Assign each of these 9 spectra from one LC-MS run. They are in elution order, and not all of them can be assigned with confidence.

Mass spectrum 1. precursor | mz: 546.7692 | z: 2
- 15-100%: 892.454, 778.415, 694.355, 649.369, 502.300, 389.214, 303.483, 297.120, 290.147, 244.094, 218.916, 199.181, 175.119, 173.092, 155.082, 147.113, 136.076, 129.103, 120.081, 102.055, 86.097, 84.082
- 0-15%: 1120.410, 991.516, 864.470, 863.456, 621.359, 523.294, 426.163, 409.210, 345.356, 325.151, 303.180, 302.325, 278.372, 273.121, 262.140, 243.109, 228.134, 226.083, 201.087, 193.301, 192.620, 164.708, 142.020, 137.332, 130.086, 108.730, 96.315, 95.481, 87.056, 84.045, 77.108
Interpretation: EANEFLVDR, probability 99%
Elemental formula: C47H73N13O17 | Calculated monoisotopic mass: 1091.5247 Da | Intensity explained: 55% | Backbone bonds with an ion: 7 of 8 | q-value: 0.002 | Order taken from the database: E1-A2
Peaks accounted for: 84.05: imm(E-H2O), 86.10: imm(L/I), 87.06: imm(N), 102.06: a1, 120.08: imm(F), 173.09: a2, 175.12: y1, 201.09: b2, 226.08: internal NE-H2O, 244.09: internal NE, 273.12: y2-NH3, 290.15: y2, 297.12: b3-H2O, 389.21: y3, 426.16: b4-H2O, 502.30: y4, 649.37: y5, 778.42: y6, 892.45: y7

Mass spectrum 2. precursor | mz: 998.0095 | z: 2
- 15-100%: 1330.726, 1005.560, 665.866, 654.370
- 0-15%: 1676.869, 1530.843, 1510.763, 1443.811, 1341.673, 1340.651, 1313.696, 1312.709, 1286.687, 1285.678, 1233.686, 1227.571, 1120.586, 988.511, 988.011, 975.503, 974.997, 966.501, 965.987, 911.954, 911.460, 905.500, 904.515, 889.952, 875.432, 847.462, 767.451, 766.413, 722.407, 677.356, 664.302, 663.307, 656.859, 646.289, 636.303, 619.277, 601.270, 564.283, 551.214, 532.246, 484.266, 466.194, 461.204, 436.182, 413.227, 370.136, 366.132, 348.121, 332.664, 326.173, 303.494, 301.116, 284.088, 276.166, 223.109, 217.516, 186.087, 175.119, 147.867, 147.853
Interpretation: GQDYSLPIDTHIGIAHTR as its M+1 isotope, probability 99%
Elemental formula: C87H136N26O28 | Calculated monoisotopic mass: 1993.0017 Da | Intensity explained: 73% | Backbone bonds with an ion: 15 of 17 | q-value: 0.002 | Order taken from the database: G1-Q2, G13-I14
Peaks accounted for: 175.12: y1, 186.09: b2, 276.17: y2, 284.09: b3-NH3, 301.12: b3, 326.17: internal PID, 348.12: internal DYS-H2O, 366.13: internal DYS, 413.23: y3, 484.27: y4, 551.21: b5, 564.28: internal PIDTH, 636.30: a6, 646.29: b6-H2O, 654.37: y6, 656.86: y12-H2O++, 664.30: b6, 665.87: y12++, 722.41: y13++, 767.45: y7, 847.46: y15++, 904.52: y8, 988.51: precursor-H2O++, 1005.56: y9, 1120.59: y10, 1227.57: b11, 1233.69: y11, 1312.71: y12-H2O, 1313.70: y12-NH3, 1330.73: y12, 1340.65: b12, 1443.81: y13, 1510.76: b14, 1530.84: y14, 1676.87: y15-NH3

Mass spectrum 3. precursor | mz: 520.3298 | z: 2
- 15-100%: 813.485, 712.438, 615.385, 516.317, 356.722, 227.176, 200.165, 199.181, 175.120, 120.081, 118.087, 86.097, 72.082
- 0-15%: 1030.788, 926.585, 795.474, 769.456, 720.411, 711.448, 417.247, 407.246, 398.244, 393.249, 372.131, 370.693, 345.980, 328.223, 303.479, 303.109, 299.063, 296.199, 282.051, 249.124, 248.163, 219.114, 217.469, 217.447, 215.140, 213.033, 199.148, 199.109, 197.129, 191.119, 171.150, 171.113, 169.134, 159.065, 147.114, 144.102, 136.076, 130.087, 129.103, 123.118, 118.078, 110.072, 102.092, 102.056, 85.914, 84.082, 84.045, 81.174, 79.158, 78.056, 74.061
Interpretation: LITPVVLQ(+0.98)R, probability 98%
Elemental formula: C48H86N12O13 | Calculated monoisotopic mass: 1038.6437 Da | Intensity explained: 65% | Backbone bonds with an ion: 6 of 8 | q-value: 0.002 | Order taken from the database: L7-Q8
Peaks accounted for: 72.08: imm(V), 74.06: imm(T), 86.10: imm(L/I), 169.13: internal PV-CO, 171.11: internal TP-CO, 175.12: y1, 197.13: internal PV, 199.11: internal TP, 199.18: a2, 215.14: internal IT, 227.18: b2, 296.20: internal PVV, 328.22: b3, 356.72: y6++, 398.24: y7-H2O++, 407.25: y7++, 417.25: y3, 516.32: y4, 615.39: y5, 712.44: y6, 795.47: y7-H2O, 813.49: y7

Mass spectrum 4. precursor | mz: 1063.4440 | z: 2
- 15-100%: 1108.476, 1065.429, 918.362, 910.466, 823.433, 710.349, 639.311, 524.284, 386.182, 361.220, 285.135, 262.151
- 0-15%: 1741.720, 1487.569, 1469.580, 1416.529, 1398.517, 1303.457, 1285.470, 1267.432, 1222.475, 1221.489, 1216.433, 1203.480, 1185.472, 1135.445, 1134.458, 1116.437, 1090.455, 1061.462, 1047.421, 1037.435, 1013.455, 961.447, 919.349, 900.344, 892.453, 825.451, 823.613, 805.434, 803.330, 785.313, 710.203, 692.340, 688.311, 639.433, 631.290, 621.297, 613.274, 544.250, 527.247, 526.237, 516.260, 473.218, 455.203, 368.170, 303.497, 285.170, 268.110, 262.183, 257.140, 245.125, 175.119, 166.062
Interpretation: FHTSASGDDFC[+47.9847]SLADYVSR, probability 40%
Peaks accounted for: 175.12: y1, 245.13: y2-NH3, 257.14: a2, 262.15: y2, 285.14: b2, 361.22: y3, 368.17: b3-H2O, 386.18: b3, 455.20: b4-H2O, 473.22: b4, 516.26: a5, 524.28: y4, 526.24: b5-H2O, 544.25: b5, 613.27: b6-H2O, 621.30: y5-H2O, 631.29: b6, 639.31: y5, 688.31: b7, 692.34: y6-H2O, 710.35: y6, 803.33: b8, 823.43: y7, 892.45: y8-H2O, 900.34: b9-H2O, 910.47: y8, 918.36: b9, 1037.44: a10, 1047.42: b10-H2O, 1061.46: y9, 1065.43: b10, 1216.43: b11, 1303.46: b12, 1416.53: b13, 1469.58: b14-H2O, 1487.57: b14

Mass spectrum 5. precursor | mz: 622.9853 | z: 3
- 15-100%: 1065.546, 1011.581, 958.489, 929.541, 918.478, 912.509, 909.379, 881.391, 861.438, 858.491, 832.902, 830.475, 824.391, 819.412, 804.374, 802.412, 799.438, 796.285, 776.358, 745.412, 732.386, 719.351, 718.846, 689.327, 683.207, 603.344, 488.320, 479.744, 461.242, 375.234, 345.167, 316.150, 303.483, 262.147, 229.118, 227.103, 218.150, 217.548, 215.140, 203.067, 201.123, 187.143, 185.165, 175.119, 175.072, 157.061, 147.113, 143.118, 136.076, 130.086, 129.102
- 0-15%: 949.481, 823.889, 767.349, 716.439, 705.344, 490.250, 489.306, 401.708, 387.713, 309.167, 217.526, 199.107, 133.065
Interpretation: PPIEHDLFVSLEEVDK, probability 90%
Elemental formula: C85H131N19O28 | Calculated monoisotopic mass: 1865.9411 Da | Intensity explained: 23% | Backbone bonds with an ion: 7 of 15 | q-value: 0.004 | Order taken from the database: P1-D6, L11-E12, E13-D15
Peaks accounted for: 129.10: y1-H2O, 130.09: y1-NH3, 147.11: y1, 345.17: b6++, 401.71: b7++, 490.25: y4, 689.33: b6, 732.39: y6, 802.41: b7, 819.41: y7, 918.48: y8, 949.48: b8, 1065.55: y9

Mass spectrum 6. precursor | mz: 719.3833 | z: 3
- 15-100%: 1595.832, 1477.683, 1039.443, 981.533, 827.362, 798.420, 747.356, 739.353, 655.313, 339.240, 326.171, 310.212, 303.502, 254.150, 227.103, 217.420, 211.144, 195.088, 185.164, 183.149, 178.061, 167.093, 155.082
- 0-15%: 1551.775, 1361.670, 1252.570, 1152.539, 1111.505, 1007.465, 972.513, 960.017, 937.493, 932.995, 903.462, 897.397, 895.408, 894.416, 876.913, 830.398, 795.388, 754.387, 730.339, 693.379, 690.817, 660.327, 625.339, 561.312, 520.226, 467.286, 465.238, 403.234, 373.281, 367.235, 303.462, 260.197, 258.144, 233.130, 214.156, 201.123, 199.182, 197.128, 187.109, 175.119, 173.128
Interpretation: GHPGVIPPNSTLTFDVELLK plus a sodium ion in place of a proton (+21.982 Da), site not determined, probability 40%
Peaks accounted for: 167.09: a2, 195.09: b2, 254.15: internal PGV, 260.20: y2, 310.21: internal VIP, 367.24: internal PGVI, 373.28: y3, 561.31: b6, 798.42: y14++, 981.53: y18++, 1595.83: y14

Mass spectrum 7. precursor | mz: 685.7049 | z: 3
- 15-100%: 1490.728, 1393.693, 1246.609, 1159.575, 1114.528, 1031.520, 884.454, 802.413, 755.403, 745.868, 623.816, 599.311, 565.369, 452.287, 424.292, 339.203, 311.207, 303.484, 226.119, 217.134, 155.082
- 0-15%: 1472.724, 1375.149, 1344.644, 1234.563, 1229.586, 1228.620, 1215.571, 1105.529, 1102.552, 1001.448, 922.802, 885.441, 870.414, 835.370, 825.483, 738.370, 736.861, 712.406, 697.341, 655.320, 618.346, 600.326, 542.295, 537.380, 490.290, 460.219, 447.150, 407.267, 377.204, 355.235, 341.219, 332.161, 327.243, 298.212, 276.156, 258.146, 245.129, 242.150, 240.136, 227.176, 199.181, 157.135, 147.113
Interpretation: PGALLIPFSGAFEHQLTEK, probability 99%
Elemental formula: C96H147N23O27 | Calculated monoisotopic mass: 2054.0837 Da | Intensity explained: 77% | Backbone bonds with an ion: 17 of 18 | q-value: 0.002 | Order taken from the database: P1-G2
Peaks accounted for: 147.11: y1, 155.08: b2, 199.18: internal LL-CO, 217.13: internal PF-CO, 226.12: b3, 227.18: internal LL, 242.15: internal QL, 245.13: internal PF, 258.15: y2-H2O, 276.16: y2, 298.21: internal ALL, 311.21: a4, 332.16: internal PFS, 339.20: b4, 355.24: internal GALL, 377.20: y3, 424.29: a5, 452.29: b5, 460.22: internal PFSGA, 490.29: y4, 537.38: a6, 565.37: b6, 618.35: y5, 697.34: y12++, 736.86: y13-H2O++, 745.87: y13++, 755.40: y6, 802.41: y14++, 884.45: y7, 1031.52: y8, 1102.55: y9, 1159.58: y10, 1229.59: y11-NH3, 1246.61: y11, 1472.72: y13-H2O, 1490.73: y13

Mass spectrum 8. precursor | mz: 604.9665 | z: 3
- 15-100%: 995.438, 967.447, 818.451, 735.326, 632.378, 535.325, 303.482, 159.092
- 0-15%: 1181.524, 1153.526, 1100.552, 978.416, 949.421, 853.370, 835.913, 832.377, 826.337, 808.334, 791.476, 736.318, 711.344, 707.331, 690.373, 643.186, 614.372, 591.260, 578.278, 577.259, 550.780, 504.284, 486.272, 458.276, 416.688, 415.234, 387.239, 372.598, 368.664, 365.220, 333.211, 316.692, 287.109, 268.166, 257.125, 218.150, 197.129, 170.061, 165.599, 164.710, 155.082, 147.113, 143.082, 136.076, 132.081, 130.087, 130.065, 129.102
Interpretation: AANVEVEPYWPGLFAK plus a sodium ion in place of a proton (+21.982 Da), site not determined, probability 90%
Peaks accounted for: 129.10: y1-H2O, 130.09: y1-NH3, 136.08: imm(Y), 143.08: b2, 147.11: y1, 155.08: internal PG, 159.09: imm(W), 218.15: y2, 257.13: b3, 268.17: y5++, 316.69: y6++, 365.22: y3, 415.23: internal PGLF, 486.27: internal PGLFA, 535.33: y5, 632.38: y6, 707.33: a7, 735.33: b7, 818.45: y7, 832.38: b8, 835.91: y14++, 967.45: a9, 978.42: b9-NH3, 995.44: b9, 1153.53: a10, 1181.52: b10

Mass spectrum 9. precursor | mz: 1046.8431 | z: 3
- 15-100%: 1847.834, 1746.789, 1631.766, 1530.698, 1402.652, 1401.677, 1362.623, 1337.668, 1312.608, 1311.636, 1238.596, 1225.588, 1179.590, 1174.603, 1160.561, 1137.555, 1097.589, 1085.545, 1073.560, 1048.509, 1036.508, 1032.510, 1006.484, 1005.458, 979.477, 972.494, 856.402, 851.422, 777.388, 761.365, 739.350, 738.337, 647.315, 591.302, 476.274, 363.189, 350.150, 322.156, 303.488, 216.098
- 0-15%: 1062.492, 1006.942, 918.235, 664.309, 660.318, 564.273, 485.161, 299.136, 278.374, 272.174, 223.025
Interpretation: YWVNTLGSSGLLTNTEYTTGQIM(+15.99)DLSEK as its M+1 isotope, probability 75%; alternatively YWVNTLGSSGLLTN(+0.98)TEYTTGQIM(+15.99)DLSEK, probability 20%
Either deamidation, or the instrument picked a heavier isotope.
Peaks accounted for (best match): 216.10: internal NT, 322.16: a2, 350.15: b2, 363.19: y3, 476.27: y4, 591.30: y5, 664.31: b5, 738.34: y6, 777.39: b6, 851.42: y7, 979.48: y8, 1036.51: y9, 1137.56: y10, 1160.56: b11-H2O, 1174.60: y11-CH4SO, 1238.60: y11, 1337.67: y12-CH4SO, 1401.68: y12, 1530.70: y13, 1631.77: y14

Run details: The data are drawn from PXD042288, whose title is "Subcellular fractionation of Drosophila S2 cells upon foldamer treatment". The specimen is from Drosophila melanogaster. Experimental condition: material: cultured cells; medium: Schneider's Drosophila medium; time: 48 h. Proteolytic enzyme: trypsin. Fragmentation was carried out by HCD, with Q Exactive HF as the instrument.